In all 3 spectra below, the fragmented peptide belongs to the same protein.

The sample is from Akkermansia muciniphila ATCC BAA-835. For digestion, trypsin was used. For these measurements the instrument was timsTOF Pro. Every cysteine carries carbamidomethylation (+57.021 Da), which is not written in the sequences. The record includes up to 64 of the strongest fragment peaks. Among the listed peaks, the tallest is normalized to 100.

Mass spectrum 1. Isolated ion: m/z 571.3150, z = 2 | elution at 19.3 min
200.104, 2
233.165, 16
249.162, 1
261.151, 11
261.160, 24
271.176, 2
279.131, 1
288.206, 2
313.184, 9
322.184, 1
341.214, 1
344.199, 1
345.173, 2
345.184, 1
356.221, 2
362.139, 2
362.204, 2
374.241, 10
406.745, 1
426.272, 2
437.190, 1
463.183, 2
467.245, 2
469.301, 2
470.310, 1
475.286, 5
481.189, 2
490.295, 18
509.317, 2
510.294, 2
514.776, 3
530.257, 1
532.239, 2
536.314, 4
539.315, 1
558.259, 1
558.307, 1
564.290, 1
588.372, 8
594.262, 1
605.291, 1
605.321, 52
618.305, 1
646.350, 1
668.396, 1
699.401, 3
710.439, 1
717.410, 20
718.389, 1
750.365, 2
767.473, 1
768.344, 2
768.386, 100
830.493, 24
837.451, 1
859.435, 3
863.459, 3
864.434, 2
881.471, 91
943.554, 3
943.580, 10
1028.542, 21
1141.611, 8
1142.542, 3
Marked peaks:
288.206 → y2 +LR
490.295 → y4 +TT
605.321 → y5 +D
768.386 → y6 +Y
881.471 → y7 +L
1028.542 → y8 +F
514.776 → y8++
261.160 → b2 +IF
374.241 → b3 +L
271.176 → y2-NH3
750.365 → y6-H2O
863.459 → y7-H2O
864.434 → y7-NH3
233.165 → a2
481.189 → internal YDTT
Peptide call: IFLYDTTLR
Est. probability: 0.99
Also possible: none
Probably mixed in: AQLIELIQSK (2+), giving b2 200.104, b3 313.184, y3 362.204, b4 426.272, y4 475.286, y5 588.372, b6 668.396, y6 717.410, y7 830.493, y8 943.580

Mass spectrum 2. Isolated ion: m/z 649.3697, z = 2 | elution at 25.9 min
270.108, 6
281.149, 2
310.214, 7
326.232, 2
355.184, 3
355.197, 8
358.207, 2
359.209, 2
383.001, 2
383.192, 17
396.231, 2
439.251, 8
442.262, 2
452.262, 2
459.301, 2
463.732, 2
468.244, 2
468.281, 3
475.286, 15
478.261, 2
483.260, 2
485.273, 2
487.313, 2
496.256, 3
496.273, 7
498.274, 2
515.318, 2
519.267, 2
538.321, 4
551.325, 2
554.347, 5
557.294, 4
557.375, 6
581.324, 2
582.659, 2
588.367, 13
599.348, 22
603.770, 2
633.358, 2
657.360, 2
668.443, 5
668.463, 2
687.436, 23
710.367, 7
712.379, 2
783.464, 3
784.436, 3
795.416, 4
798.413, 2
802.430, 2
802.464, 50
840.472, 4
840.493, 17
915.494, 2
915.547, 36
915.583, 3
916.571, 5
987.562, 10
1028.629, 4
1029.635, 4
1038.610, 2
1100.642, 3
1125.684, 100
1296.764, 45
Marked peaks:
475.286 → y5
588.367 → y6 +L
687.436 → y7 +V
802.464 → y8 +D
915.547 → y9 +L
1028.629 → y10 +L
1125.684 → y11 +P
270.108 → b3 +GDP
383.192 → b4 +L
496.273 → b5 +L
710.367 → b7 +DV
478.261 → b5-H2O
355.197 → a4
468.281 → a5
439.251 → internal DPLL
538.321 → internal PLLDV
1029.635 → y10 iso1
Peptide call: GDPLLDVLSAAVK
Est. probability: 0.99
Also possible: none
Probably mixed in: VPIFGDLPLIGR (2+), giving b3 310.214, y6 668.443, y7 783.464, y8 840.493, y9 987.562, y10 1100.642

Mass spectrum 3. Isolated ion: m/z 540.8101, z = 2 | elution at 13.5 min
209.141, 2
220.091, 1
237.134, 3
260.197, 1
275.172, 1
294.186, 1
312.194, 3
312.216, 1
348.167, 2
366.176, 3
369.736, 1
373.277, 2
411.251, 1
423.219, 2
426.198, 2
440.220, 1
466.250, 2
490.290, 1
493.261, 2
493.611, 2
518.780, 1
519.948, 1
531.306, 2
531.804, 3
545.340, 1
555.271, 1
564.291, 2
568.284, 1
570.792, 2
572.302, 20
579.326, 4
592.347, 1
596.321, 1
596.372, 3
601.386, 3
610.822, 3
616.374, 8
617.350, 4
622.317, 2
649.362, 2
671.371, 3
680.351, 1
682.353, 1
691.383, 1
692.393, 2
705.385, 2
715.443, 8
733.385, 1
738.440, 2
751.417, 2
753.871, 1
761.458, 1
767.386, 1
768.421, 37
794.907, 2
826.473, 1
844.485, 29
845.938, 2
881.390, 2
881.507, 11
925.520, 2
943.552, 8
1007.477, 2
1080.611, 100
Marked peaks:
545.340 → y5
616.374 → y6 +A
715.443 → y7 +V
844.485 → y8 +E
943.552 → y9 +V
237.134 → b2 +HV
366.176 → b3 +E
649.362 → b6 +VAL
826.473 → y8-H2O
348.167 → b3-H2O
209.141 → a2
531.804 → parent-H2O++
1080.611 → parent
Peptide call: HVEVALGISR
Est. probability: 0.99
Also possible: none
Probably mixed in: TPLPVPEAQK (2+), giving y2 275.172, y5 572.302, y6 671.371, y7 768.421, y8 881.507

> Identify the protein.
Citramalate synthase (Amuc_2039, B2UP78).

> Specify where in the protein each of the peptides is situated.
IFLYDTTLR (5-13), HVEVALGISR (111-120), GDPLLDVLSAAVK (355-367).

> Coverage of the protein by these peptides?
Out of 544 residues, 32; that is 6%.